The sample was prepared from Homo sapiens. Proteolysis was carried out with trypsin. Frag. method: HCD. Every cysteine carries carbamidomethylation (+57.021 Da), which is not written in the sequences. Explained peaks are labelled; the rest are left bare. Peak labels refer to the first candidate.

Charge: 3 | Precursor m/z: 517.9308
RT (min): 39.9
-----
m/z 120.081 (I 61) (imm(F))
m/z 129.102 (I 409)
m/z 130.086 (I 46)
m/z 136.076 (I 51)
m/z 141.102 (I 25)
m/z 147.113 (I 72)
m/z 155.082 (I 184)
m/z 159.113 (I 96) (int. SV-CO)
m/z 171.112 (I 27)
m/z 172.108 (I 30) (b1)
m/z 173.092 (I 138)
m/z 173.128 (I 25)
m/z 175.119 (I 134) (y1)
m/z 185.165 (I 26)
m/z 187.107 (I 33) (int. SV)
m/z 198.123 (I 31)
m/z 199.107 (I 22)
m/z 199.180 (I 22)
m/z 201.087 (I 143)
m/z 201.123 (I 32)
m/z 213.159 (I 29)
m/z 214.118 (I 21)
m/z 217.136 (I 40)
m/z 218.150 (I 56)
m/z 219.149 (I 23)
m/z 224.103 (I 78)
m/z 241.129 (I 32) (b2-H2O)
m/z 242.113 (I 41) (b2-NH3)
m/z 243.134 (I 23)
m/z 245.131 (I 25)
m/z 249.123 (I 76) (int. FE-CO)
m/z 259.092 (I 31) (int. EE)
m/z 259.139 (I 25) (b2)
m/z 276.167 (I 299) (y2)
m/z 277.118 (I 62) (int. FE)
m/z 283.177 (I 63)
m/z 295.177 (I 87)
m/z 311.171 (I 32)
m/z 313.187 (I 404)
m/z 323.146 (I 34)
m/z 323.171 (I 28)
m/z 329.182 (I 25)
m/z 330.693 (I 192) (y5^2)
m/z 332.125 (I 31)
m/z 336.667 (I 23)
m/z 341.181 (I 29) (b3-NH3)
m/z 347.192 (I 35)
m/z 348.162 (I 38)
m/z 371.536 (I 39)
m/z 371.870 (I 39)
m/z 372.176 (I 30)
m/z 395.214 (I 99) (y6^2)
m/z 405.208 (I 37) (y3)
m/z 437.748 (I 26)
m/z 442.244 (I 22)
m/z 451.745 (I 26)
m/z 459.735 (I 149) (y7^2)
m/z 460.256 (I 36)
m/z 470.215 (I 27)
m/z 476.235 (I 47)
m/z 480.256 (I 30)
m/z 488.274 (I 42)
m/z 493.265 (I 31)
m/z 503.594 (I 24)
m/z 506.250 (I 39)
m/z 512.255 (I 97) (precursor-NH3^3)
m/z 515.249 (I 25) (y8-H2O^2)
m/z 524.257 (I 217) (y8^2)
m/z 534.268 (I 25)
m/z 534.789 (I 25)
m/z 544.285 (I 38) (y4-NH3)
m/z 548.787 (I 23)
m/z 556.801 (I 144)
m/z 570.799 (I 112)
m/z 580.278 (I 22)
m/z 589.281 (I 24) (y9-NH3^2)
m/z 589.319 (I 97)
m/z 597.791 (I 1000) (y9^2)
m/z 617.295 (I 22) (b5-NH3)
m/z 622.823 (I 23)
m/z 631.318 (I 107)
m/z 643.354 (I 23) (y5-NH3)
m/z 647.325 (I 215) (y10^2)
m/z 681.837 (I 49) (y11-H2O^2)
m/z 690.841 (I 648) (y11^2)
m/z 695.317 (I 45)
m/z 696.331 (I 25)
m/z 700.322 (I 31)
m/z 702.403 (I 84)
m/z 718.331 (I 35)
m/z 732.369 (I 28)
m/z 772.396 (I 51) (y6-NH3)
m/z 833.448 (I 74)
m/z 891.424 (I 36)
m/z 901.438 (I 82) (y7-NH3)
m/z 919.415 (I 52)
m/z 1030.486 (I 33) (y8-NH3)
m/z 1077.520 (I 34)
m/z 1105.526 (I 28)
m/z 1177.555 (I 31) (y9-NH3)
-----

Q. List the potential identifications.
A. (carb)-KSVFEEEVRETR (prob. 0.99)